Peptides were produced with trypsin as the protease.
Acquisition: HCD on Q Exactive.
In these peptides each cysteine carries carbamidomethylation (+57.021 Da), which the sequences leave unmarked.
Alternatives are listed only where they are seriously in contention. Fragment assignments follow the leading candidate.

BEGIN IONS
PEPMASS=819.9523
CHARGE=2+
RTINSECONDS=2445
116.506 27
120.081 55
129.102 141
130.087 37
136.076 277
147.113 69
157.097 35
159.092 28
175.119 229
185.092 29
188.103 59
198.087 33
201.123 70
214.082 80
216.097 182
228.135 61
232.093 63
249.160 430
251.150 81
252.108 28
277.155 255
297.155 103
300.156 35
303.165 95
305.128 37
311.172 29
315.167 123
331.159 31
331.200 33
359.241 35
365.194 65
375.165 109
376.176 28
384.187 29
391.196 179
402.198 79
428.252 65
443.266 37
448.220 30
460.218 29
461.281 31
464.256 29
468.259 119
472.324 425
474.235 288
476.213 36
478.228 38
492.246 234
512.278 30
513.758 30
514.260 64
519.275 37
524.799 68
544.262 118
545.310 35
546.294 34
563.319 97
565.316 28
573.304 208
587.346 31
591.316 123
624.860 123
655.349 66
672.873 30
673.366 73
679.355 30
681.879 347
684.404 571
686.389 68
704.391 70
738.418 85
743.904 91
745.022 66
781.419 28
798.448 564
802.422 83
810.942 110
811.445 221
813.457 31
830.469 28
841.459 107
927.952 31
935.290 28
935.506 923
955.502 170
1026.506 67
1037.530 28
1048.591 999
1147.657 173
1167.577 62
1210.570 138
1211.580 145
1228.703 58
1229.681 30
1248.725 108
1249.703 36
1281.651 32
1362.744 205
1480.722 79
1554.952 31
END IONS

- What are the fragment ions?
  175.12 y1 +R; 359.24 y3 +AL; 472.32 y4 +L; 587.35 y5 +D; 684.40 y6 +P; 798.45 y7 +N; 935.51 y8 +H; 468.26 y8++; 1048.59 y9 +L; 524.80 y9++; 1147.66 y10 +V; 624.86 y11++ +T; 1362.74 y12 +N; 681.88 y12++; 738.42 y13++ +I; 277.16 b2 +YI; 391.20 b3 +N; 492.25 b4 +T; 591.32 b5 +V; 704.39 b6 +L; 841.46 b7 +H; 955.50 b8 +N; 1167.58 b10 +PD; 781.42 y7-NH3; 672.87 y12-H2O++; 673.37 y12-NH3++; 474.24 b4-H2O; 573.30 b5-H2O; 686.39 b6-H2O; 249.16 a2; 563.32 a5; 813.46 a7; 810.94 prec-H2O++; 811.45 prec-NH3++; 188.10 int(NT-CO); 198.09 int(NT-H2O); 201.12 int(TV); 216.10 int(NT); 228.14 int(IN); 251.15 int(LH); 252.11 int(HN); 297.16 int(NTV-H2O); 300.16 int(DLA); 315.17 int(NTV); 365.19 int(LHN); 428.25 int(INTV); 136.08 imm. Y

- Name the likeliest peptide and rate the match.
  YINTVLHNPDLALR (0.99)

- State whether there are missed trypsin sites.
  The peptide contains none.

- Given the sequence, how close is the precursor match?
  The calculated m/z comes out at 819.9517, for an error of +0.7 ppm.

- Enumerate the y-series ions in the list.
  y1, y3, y4, y5, y6, y7, y8, y9, y10, y11, y12 and y13.

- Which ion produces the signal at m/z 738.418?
  Peak m/z 738.418 -> y13++: the last 13 residues (INTVLHNPDLALR), charge 2+.